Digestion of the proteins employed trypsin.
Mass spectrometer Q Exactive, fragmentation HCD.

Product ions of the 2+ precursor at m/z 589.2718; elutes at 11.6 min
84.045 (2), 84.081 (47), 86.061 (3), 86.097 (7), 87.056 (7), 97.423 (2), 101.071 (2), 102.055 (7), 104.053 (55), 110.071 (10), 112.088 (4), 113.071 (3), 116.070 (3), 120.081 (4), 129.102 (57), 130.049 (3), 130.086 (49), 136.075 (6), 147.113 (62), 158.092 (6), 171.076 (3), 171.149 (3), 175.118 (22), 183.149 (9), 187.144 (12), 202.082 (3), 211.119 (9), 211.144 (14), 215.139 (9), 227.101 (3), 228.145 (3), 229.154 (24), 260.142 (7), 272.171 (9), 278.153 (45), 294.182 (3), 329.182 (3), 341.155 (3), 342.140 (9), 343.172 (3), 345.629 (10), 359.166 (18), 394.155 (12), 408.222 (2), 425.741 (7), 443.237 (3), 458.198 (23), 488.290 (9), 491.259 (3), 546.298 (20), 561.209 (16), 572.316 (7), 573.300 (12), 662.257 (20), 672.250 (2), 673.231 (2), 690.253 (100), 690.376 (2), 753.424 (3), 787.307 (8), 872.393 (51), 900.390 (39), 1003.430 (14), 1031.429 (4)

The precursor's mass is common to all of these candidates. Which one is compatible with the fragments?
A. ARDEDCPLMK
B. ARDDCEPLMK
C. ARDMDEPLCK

B
b and y ions matched to peaks: 11 for A, 13 for B and 4 for C.

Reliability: firm
Interpreted peaks: immonium E-H2O 84.045, immonium K-NH3 84.081, immonium L/I 86.097, immonium E 102.055, immonium M 104.053, immonium R-NH3 112.088, y1-H2O 129.102, y1-NH3 130.086, y1 147.113, int(PL-CO) 183.149, b2-NH3 211.119, int(PL) 211.144, int(EP) 227.101, b2 228.145, y2-H2O 260.142, y2 278.153, b3 343.172, b6++ 345.629, b7++ 394.155, b4 458.198, y4 488.290, b5 561.209, a6 662.257, b6-NH3 673.231, b6 690.253, b7 787.307, a8 872.393, b8 900.390, a9 1003.430, b9 1031.429